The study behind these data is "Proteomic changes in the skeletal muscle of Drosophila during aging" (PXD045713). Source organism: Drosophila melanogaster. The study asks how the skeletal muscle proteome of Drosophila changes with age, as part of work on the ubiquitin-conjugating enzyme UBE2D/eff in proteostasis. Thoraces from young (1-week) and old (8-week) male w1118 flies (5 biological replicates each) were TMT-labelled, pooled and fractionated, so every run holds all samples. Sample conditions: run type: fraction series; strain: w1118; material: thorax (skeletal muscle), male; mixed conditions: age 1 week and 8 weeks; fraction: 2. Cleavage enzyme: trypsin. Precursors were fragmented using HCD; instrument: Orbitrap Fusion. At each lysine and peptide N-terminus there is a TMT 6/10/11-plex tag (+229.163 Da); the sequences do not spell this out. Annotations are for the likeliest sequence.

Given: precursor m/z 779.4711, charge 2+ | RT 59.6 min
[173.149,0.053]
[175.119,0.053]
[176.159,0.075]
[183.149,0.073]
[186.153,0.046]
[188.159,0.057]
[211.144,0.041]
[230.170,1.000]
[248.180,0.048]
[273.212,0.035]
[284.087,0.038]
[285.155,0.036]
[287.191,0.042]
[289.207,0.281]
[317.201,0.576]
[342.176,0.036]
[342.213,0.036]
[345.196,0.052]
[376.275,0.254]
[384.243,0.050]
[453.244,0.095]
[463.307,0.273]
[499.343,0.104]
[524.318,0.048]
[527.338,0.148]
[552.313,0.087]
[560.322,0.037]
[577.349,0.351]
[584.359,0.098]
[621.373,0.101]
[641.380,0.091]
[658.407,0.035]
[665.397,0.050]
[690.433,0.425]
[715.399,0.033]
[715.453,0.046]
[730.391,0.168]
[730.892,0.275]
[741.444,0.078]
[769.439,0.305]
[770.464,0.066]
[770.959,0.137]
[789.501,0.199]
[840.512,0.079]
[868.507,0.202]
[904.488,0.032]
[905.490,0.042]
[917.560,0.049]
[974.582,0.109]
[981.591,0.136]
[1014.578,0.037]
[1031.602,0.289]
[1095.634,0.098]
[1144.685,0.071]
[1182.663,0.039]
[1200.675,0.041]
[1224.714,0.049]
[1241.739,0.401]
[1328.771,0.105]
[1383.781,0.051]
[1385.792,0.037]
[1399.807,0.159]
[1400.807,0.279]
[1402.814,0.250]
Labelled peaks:
ion	m/z
y1	376.275
y2	463.307
y3	577.349
y4	690.433
y5	789.501
y6	917.560
y7	974.582
y8	1031.602
y9	1144.685
y10	1241.739
y10 2+	621.373
b1	317.201
b3	527.338
b4	584.359
b5	641.380
b6	769.439
b7	868.507
b8	981.591
b9	1095.634
b10	1182.663
y3-NH3	560.322
y8-NH3	1014.578
y10-NH3	1224.714
a1	289.207
a3	499.343
a6	741.444
a7	840.512
precursor-H2O 2+	770.464
precursor-NH3 2+	770.959
int. PL-CO	183.149
int. PL	211.144
int. GQV	285.155
int. GGQV	342.176
int. PLGGQ	453.244
int. PLGGQV	552.313
intact tag	230.170
Shortlist:
- SPLGGQVLNSK (prob. 99%)
Mods: only the fixed ones | Monoisotopic mass: 1556.9292 Da | Precursor error: -1.0 ppm | Bond coverage: 10 of 10 | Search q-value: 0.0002 | Organism: Drosophila melanogaster | Precursor neutral mass: 1556.928 Da